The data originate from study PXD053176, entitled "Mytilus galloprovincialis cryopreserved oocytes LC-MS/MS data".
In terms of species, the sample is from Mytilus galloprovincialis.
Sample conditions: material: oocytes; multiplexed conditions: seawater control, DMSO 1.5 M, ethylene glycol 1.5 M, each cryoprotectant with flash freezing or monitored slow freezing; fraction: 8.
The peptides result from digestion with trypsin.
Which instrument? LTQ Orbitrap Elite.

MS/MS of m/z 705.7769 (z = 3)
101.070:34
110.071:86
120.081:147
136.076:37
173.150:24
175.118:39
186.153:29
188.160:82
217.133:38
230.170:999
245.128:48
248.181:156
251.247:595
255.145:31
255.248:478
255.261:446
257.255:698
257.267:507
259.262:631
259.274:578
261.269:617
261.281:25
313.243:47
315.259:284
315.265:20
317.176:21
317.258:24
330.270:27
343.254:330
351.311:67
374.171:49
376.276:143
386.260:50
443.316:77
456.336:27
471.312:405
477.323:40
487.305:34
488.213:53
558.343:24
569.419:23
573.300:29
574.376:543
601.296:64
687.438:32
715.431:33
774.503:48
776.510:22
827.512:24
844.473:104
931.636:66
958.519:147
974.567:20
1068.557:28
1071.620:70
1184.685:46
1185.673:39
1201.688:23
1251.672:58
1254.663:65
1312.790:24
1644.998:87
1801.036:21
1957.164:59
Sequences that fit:
* [TMT6plex]-LQPFENLLK[TMT6plex]PTK[TMT6plex]	almost certain
Modifications: a TMT 6/10/11-plex tag on the N-terminus, a TMT 6/10/11-plex tag on K9 and a TMT 6/10/11-plex tag on K12 | Mass error: +0.8 ppm | Share of listed intensity explained: 38% | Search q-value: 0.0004 | Order not shown by the fragments: P3-F4
Peak identities:
immonium Q	101.070
immonium F	120.081
intact tag	230.170
a1	315.259
b1	343.254
internal PFE	374.171
y1	376.276
a2	443.316
b2	471.312
y2	477.323
internal PFEN	488.213
y3	574.376
internal PFENL	601.296
a4	687.438
b4	715.431
b5	844.473
y4	931.636
b6	958.519
b8	1184.685
y10	1644.998